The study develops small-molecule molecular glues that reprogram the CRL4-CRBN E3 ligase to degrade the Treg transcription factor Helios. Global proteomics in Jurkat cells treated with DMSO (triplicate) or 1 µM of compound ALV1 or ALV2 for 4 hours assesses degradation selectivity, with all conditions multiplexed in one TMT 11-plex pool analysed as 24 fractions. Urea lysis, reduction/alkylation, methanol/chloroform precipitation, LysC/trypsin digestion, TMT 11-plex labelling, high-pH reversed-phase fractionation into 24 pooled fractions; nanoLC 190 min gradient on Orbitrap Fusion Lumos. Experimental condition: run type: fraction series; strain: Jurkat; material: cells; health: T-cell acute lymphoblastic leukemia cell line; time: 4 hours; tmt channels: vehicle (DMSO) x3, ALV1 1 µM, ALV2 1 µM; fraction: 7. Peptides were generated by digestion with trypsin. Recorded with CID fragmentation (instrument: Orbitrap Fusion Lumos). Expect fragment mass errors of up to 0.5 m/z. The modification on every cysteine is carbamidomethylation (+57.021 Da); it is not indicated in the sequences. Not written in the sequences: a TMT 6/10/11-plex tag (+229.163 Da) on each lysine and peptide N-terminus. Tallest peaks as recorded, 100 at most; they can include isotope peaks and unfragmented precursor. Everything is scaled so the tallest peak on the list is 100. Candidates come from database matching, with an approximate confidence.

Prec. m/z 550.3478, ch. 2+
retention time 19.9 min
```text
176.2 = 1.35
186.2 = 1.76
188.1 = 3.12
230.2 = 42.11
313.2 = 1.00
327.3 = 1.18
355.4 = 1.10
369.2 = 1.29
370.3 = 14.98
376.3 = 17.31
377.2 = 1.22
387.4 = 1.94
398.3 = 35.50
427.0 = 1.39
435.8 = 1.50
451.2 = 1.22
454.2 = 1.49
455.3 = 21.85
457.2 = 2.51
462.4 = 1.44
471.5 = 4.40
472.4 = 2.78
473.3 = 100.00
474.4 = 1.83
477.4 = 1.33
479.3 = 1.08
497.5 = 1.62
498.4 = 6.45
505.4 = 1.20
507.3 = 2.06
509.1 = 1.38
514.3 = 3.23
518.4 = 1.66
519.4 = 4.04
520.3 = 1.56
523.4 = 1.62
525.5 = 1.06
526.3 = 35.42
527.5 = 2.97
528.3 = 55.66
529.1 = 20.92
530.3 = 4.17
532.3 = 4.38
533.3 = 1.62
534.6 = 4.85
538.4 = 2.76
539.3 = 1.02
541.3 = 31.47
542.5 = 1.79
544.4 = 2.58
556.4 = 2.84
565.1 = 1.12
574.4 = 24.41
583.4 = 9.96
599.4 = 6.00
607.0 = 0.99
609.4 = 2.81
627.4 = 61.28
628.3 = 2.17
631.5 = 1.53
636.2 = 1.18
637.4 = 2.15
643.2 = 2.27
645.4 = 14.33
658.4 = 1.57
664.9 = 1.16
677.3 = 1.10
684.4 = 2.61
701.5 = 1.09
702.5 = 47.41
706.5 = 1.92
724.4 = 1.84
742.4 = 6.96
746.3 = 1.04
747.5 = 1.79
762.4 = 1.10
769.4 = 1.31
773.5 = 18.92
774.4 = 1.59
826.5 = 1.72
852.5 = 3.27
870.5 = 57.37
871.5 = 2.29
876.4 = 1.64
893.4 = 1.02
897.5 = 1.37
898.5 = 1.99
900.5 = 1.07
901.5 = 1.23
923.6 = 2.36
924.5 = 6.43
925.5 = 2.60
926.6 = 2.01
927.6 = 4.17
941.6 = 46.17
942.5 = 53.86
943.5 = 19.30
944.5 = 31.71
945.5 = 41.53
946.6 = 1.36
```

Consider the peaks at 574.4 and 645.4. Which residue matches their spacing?
The residue matching the gap of 71.0 is alanine (A), residue mass 71.0.

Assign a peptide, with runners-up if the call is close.
PAGATPK
Confidence: very high, 99%

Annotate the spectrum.
- 473.3: y2
- 627.4: b5
- 702.5: y5
- 398.3: b2
- 526.3: b4
- 541.3: prec-H2O 2+
- 574.4: y3
- 455.3: b3
- 773.5: y6
- 376.3: y1
- 370.3: a2
- 645.4: y4
- 498.4: a4
- 599.4: a5
- 527.5: b4 iso1
- 556.4: y3-H2O
- 609.4: b5-H2O
- 684.4: y5-H2O
- 474.4: y2 iso1
- 774.4: y6 iso1
- 377.2: y1 iso1

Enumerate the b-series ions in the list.
b2, b3, b4 and b5.

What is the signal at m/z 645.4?
The ion at m/z 645.4 is y4, corresponding to the last 4 residues (ATPK), charge 1+.

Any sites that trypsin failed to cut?
None present.

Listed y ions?
y1, y2, y3, y4, y5 and y6.